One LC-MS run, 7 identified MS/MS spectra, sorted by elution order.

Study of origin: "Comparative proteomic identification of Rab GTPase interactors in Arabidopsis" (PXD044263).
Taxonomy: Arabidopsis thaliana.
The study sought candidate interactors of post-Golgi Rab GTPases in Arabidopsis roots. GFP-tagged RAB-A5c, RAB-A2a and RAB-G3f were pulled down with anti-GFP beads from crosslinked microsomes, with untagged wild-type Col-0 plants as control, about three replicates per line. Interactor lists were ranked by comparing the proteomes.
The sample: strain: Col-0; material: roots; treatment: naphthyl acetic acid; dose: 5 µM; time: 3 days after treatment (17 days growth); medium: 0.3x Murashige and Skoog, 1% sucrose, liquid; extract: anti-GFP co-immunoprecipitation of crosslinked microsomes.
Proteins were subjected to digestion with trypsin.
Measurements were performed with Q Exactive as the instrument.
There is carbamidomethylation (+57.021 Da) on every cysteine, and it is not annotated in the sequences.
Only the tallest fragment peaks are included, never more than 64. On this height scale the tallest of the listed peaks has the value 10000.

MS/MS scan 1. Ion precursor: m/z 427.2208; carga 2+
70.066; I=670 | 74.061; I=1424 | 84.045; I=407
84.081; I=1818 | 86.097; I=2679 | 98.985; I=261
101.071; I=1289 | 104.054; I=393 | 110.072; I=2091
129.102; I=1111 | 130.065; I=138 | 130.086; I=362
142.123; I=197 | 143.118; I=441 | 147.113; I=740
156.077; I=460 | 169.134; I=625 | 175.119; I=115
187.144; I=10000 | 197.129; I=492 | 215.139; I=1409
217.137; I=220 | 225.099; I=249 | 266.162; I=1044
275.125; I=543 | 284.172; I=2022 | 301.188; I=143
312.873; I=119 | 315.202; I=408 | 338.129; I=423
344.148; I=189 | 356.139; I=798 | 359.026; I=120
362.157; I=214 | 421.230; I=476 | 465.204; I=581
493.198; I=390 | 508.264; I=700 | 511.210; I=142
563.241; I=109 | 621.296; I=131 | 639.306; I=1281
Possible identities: {"TLMSHHK": "confident"}
Formula: C36H60N12O10S | Monoisotopic mass: 852.4276 Da | Intensity explained: 83%
Explained peaks:
70.066; I=670 = n/a | 74.061; I=1424 = a1 | 84.045; I=407 = n/a
84.081; I=1818 = imm K-NH3 | 86.097; I=2679 = imm L/I | 98.985; I=261 = n/a
101.071; I=1289 = n/a | 104.054; I=393 = imm M | 110.072; I=2091 = imm H
129.102; I=1111 = y1-H2O | 130.065; I=138 = n/a | 130.086; I=362 = y1-NH3
142.123; I=197 = n/a | 143.118; I=441 = n/a | 147.113; I=740 = y1
156.077; I=460 = n/a | 169.134; I=625 = n/a | 175.119; I=115 = n/a
187.144; I=10000 = a2 | 197.129; I=492 = b2-H2O | 215.139; I=1409 = b2
217.137; I=220 = n/a | 225.099; I=249 = internal SH | 266.162; I=1044 = y2-H2O
275.125; I=543 = internal HH | 284.172; I=2022 = y2 | 301.188; I=143 = n/a
312.873; I=119 = n/a | 315.202; I=408 = n/a | 338.129; I=423 = internal MSH-H2O
344.148; I=189 = internal SHH-H2O | 356.139; I=798 = internal MSH | 359.026; I=120 = n/a
362.157; I=214 = internal SHH | 421.230; I=476 = y3 | 465.204; I=581 = n/a
493.198; I=390 = internal MSHH | 508.264; I=700 = y4 | 511.210; I=142 = n/a
563.241; I=109 = n/a | 621.296; I=131 = y5-H2O | 639.306; I=1281 = y5

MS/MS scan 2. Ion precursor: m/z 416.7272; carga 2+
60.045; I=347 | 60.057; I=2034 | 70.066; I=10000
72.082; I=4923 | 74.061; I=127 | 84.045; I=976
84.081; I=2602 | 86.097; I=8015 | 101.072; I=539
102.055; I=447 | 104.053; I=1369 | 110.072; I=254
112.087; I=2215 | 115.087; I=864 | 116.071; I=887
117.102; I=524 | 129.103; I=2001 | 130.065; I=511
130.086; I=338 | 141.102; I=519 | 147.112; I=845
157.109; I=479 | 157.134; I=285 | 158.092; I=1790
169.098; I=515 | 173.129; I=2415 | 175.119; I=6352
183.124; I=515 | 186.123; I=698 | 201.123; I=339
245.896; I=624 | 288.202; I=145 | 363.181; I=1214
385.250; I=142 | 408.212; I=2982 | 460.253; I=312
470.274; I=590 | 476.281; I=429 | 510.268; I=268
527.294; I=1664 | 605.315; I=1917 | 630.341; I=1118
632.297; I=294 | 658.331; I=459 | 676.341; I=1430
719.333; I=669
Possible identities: {"RALEGMR": "confident"}
Formula: C33H61N13O10S | Monoisotopic mass: 831.4385 Da | Intensity explained: 49%
Explained peaks:
60.045; I=347 = n/a | 60.057; I=2034 = n/a | 70.066; I=10000 = n/a
72.082; I=4923 = n/a | 74.061; I=127 = n/a | 84.045; I=976 = imm E-H2O
84.081; I=2602 = n/a | 86.097; I=8015 = imm L/I | 101.072; I=539 = n/a
102.055; I=447 = imm E | 104.053; I=1369 = imm M | 110.072; I=254 = n/a
112.087; I=2215 = imm R-NH3 | 115.087; I=864 = n/a | 116.071; I=887 = n/a
117.102; I=524 = n/a | 129.103; I=2001 = n/a | 130.065; I=511 = n/a
130.086; I=338 = n/a | 141.102; I=519 = n/a | 147.112; I=845 = n/a
157.109; I=479 = y1-H2O | 157.134; I=285 = n/a | 158.092; I=1790 = y1-NH3
169.098; I=515 = n/a | 173.129; I=2415 = n/a | 175.119; I=6352 = y1
183.124; I=515 = n/a | 186.123; I=698 = n/a | 201.123; I=339 = n/a
245.896; I=624 = n/a | 288.202; I=145 = n/a | 363.181; I=1214 = y3
385.250; I=142 = n/a | 408.212; I=2982 = precursor-NH3²⁺ | 460.253; I=312 = n/a
470.274; I=590 = b4 | 476.281; I=429 = n/a | 510.268; I=268 = b5-NH3
527.294; I=1664 = b5 | 605.315; I=1917 = y5 | 630.341; I=1118 = a6
632.297; I=294 = n/a | 658.331; I=459 = b6 | 676.341; I=1430 = y6
719.333; I=669 = n/a

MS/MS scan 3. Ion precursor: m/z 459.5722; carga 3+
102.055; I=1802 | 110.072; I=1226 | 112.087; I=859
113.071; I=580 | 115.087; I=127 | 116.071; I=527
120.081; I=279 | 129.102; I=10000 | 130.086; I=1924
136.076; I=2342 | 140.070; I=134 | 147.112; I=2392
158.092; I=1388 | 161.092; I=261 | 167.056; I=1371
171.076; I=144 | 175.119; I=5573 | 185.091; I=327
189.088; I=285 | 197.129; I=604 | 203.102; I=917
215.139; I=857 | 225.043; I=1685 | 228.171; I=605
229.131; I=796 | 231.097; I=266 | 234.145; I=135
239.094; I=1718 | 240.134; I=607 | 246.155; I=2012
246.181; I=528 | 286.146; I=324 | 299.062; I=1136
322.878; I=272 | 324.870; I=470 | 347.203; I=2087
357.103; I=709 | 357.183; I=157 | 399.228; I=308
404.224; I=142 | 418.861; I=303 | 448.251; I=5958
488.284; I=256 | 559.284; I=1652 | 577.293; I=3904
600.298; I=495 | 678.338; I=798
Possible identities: {"VKELNDTETTAR": "confident"}
Formula: C56H97N17O23 | Monoisotopic mass: 1375.6943 Da | Intensity explained: 47%
Explained peaks:
102.055; I=1802 = imm E | 110.072; I=1226 = n/a | 112.087; I=859 = imm R-NH3
113.071; I=580 = n/a | 115.087; I=127 = n/a | 116.071; I=527 = n/a
120.081; I=279 = n/a | 129.102; I=10000 = n/a | 130.086; I=1924 = n/a
136.076; I=2342 = n/a | 140.070; I=134 = n/a | 147.112; I=2392 = n/a
158.092; I=1388 = y1-NH3 | 161.092; I=261 = n/a | 167.056; I=1371 = n/a
171.076; I=144 = n/a | 175.119; I=5573 = y1 | 185.091; I=327 = internal TT-H2O
189.088; I=285 = n/a | 197.129; I=604 = n/a | 203.102; I=917 = internal TT
215.139; I=857 = n/a | 225.043; I=1685 = n/a | 228.171; I=605 = b2
229.131; I=796 = y2-NH3 | 231.097; I=266 = internal TE | 234.145; I=135 = n/a
239.094; I=1718 = n/a | 240.134; I=607 = n/a | 246.155; I=2012 = y2
246.181; I=528 = n/a | 286.146; I=324 = n/a | 299.062; I=1136 = n/a
322.878; I=272 = n/a | 324.870; I=470 = n/a | 347.203; I=2087 = y3
357.103; I=709 = n/a | 357.183; I=157 = n/a | 399.228; I=308 = n/a
404.224; I=142 = n/a | 418.861; I=303 = n/a | 448.251; I=5958 = y4
488.284; I=256 = n/a | 559.284; I=1652 = y5-H2O | 577.293; I=3904 = y5
600.298; I=495 = n/a | 678.338; I=798 = y6

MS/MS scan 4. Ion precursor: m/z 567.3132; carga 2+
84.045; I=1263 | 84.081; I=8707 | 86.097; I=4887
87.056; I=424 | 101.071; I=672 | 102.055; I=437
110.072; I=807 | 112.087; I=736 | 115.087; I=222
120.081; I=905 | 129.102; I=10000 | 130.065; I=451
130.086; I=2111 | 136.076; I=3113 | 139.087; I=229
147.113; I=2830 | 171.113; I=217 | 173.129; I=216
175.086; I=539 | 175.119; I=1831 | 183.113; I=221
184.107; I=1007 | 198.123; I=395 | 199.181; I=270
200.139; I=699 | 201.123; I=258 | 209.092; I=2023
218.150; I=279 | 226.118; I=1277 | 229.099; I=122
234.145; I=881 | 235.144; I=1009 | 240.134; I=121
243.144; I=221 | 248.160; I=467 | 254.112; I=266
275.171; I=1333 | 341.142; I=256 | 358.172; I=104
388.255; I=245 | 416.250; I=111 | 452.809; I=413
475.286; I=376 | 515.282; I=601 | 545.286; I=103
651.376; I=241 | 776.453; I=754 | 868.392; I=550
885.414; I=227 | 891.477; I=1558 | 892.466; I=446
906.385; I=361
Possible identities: {"NKDTSLSIGAK": "confident"}
Formula: C47H84N14O18 | Monoisotopic mass: 1132.6088 Da | Intensity explained: 63%
Explained peaks:
84.045; I=1263 = n/a | 84.081; I=8707 = imm K-NH3 | 86.097; I=4887 = imm L/I
87.056; I=424 = a1 | 101.071; I=672 = n/a | 102.055; I=437 = n/a
110.072; I=807 = n/a | 112.087; I=736 = n/a | 115.087; I=222 = n/a
120.081; I=905 = n/a | 129.102; I=10000 = y1-H2O | 130.065; I=451 = n/a
130.086; I=2111 = y1-NH3 | 136.076; I=3113 = n/a | 139.087; I=229 = n/a
147.113; I=2830 = y1 | 171.113; I=217 = n/a | 173.129; I=216 = n/a
175.086; I=539 = n/a | 175.119; I=1831 = n/a | 183.113; I=221 = n/a
184.107; I=1007 = n/a | 198.123; I=395 = n/a | 199.181; I=270 = n/a
200.139; I=699 = y2-H2O | 201.123; I=258 = y2-NH3 | 209.092; I=2023 = n/a
218.150; I=279 = y2 | 226.118; I=1277 = b2-NH3 | 229.099; I=122 = n/a
234.145; I=881 = n/a | 235.144; I=1009 = n/a | 240.134; I=121 = n/a
243.144; I=221 = b2 | 248.160; I=467 = n/a | 254.112; I=266 = n/a
275.171; I=1333 = y3 | 341.142; I=256 = b3-NH3 | 358.172; I=104 = b3
388.255; I=245 = y4 | 416.250; I=111 = n/a | 452.809; I=413 = n/a
475.286; I=376 = y5 | 515.282; I=601 = n/a | 545.286; I=103 = n/a
651.376; I=241 = n/a | 776.453; I=754 = y8 | 868.392; I=550 = n/a
885.414; I=227 = n/a | 891.477; I=1558 = y9 | 892.466; I=446 = n/a
906.385; I=361 = n/a

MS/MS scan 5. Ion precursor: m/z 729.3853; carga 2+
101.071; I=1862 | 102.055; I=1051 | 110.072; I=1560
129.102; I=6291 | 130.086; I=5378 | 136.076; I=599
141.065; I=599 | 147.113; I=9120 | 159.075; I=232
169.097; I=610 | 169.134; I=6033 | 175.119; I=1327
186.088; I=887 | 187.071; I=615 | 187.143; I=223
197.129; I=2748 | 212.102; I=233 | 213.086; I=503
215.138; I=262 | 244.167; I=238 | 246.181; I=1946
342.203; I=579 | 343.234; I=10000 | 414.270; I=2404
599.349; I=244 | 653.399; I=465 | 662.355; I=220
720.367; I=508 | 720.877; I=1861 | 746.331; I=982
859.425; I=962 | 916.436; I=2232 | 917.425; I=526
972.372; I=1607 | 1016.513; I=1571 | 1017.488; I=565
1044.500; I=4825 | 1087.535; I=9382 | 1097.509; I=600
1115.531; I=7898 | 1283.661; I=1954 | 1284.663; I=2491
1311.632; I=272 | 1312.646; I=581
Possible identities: {"ETERETLGQAPVK": "confident"}
Formula: C61H104N18O23 | Monoisotopic mass: 1456.7522 Da | Intensity explained: 79%
Explained peaks:
101.071; I=1862 = imm Q | 102.055; I=1051 = a1 | 110.072; I=1560 = n/a
129.102; I=6291 = y1-H2O | 130.086; I=5378 = y1-NH3 | 136.076; I=599 = n/a
141.065; I=599 = n/a | 147.113; I=9120 = y1 | 159.075; I=232 = n/a
169.097; I=610 = internal AP | 169.134; I=6033 = internal PV-CO | 175.119; I=1327 = n/a
186.088; I=887 = internal GQ | 187.071; I=615 = n/a | 187.143; I=223 = internal TL-CO
197.129; I=2748 = internal PV | 212.102; I=233 = n/a | 213.086; I=503 = b2-H2O
215.138; I=262 = internal TL | 244.167; I=238 = n/a | 246.181; I=1946 = y2
342.203; I=579 = n/a | 343.234; I=10000 = y3 | 414.270; I=2404 = y4
599.349; I=244 = y6 | 653.399; I=465 = n/a | 662.355; I=220 = n/a
720.367; I=508 = n/a | 720.877; I=1861 = n/a | 746.331; I=982 = b6
859.425; I=962 = n/a | 916.436; I=2232 = b8 | 917.425; I=526 = n/a
972.372; I=1607 = n/a | 1016.513; I=1571 = n/a | 1017.488; I=565 = n/a
1044.500; I=4825 = b9 | 1087.535; I=9382 = a10 | 1097.509; I=600 = n/a
1115.531; I=7898 = b10 | 1283.661; I=1954 = n/a | 1284.663; I=2491 = n/a
1311.632; I=272 = n/a | 1312.646; I=581 = n/a

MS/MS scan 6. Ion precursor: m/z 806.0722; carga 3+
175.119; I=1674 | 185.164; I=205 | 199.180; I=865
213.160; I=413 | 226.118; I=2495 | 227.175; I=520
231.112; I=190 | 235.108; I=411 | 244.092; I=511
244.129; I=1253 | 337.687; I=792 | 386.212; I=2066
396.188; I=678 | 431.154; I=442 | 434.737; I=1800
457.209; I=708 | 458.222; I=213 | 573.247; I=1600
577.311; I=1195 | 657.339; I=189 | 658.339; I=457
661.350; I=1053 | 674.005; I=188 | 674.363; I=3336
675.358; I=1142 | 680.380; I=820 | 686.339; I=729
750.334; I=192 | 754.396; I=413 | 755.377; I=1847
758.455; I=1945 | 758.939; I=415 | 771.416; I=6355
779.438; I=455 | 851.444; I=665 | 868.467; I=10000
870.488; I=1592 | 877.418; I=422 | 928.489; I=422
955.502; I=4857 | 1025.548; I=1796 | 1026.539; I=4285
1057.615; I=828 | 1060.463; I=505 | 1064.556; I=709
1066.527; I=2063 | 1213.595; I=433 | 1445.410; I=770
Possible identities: {"(+42.01)-ADKTDIISSSSDKASPPPPSAFR": "probable"}
Formula: C104H166N28O38 | Monoisotopic mass: 2415.1918 Da | Intensity explained: 65%
Explained peaks:
175.119; I=1674 = y1 | 185.164; I=205 = n/a | 199.180; I=865 = internal II-CO
213.160; I=413 = n/a | 226.118; I=2495 = n/a | 227.175; I=520 = internal II
231.112; I=190 = n/a | 235.108; I=411 = n/a | 244.092; I=511 = n/a
244.129; I=1253 = internal DK | 337.687; I=792 = y6²⁺ | 386.212; I=2066 = y7²⁺
396.188; I=678 = n/a | 431.154; I=442 = n/a | 434.737; I=1800 = y8²⁺
457.209; I=708 = n/a | 458.222; I=213 = b4 | 573.247; I=1600 = b5
577.311; I=1195 = y5 | 657.339; I=189 = y6-NH3 | 658.339; I=457 = a6
661.350; I=1053 = n/a | 674.005; I=188 = n/a | 674.363; I=3336 = y6
675.358; I=1142 = n/a | 680.380; I=820 = n/a | 686.339; I=729 = b6
750.334; I=192 = n/a | 754.396; I=413 = y7-NH3 | 755.377; I=1847 = n/a
758.455; I=1945 = n/a | 758.939; I=415 = n/a | 771.416; I=6355 = y7
779.438; I=455 = n/a | 851.444; I=665 = y8-NH3 | 868.467; I=10000 = y8
870.488; I=1592 = n/a | 877.418; I=422 = n/a | 928.489; I=422 = n/a
955.502; I=4857 = y9 | 1025.548; I=1796 = n/a | 1026.539; I=4285 = y10
1057.615; I=828 = n/a | 1060.463; I=505 = n/a | 1064.556; I=709 = n/a
1066.527; I=2063 = n/a | 1213.595; I=433 = n/a | 1445.410; I=770 = n/a

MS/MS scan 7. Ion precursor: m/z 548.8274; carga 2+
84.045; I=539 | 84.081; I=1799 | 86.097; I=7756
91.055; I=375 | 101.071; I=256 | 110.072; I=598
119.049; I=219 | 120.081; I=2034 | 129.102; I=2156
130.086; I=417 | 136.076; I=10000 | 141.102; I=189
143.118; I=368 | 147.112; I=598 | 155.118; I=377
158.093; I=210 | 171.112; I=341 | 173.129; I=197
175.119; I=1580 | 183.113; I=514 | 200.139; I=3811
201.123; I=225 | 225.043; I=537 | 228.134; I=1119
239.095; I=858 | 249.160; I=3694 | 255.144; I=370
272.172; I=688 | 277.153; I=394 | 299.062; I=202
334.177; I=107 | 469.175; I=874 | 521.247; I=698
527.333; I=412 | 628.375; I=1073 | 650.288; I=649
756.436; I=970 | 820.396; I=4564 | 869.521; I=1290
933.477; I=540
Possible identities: {"NILQTAAIPR": "confident"}
Formula: C48H85N15O14 | Monoisotopic mass: 1095.6400 Da | Intensity explained: 37%
Explained peaks:
84.045; I=539 = imm Q-NH3 | 84.081; I=1799 = n/a | 86.097; I=7756 = imm L/I
91.055; I=375 = n/a | 101.071; I=256 = imm Q | 110.072; I=598 = n/a
119.049; I=219 = n/a | 120.081; I=2034 = n/a | 129.102; I=2156 = n/a
130.086; I=417 = n/a | 136.076; I=10000 = n/a | 141.102; I=189 = n/a
143.118; I=368 = n/a | 147.112; I=598 = n/a | 155.118; I=377 = n/a
158.093; I=210 = y1-NH3 | 171.112; I=341 = n/a | 173.129; I=197 = n/a
175.119; I=1580 = y1 | 183.113; I=514 = n/a | 200.139; I=3811 = a2
201.123; I=225 = n/a | 225.043; I=537 = n/a | 228.134; I=1119 = b2
239.095; I=858 = n/a | 249.160; I=3694 = n/a | 255.144; I=370 = y2-NH3
272.172; I=688 = y2 | 277.153; I=394 = n/a | 299.062; I=202 = n/a
334.177; I=107 = n/a | 469.175; I=874 = n/a | 521.247; I=698 = n/a
527.333; I=412 = y5 | 628.375; I=1073 = y6 | 650.288; I=649 = n/a
756.436; I=970 = y7 | 820.396; I=4564 = n/a | 869.521; I=1290 = y8
933.477; I=540 = n/a
Looks chimeric with: YLGLENMTR, 2+, precursor 548.78. Ions: b2 277.153, b3 334.177, y4 521.247, y5 650.288, y7 820.396, y8 933.477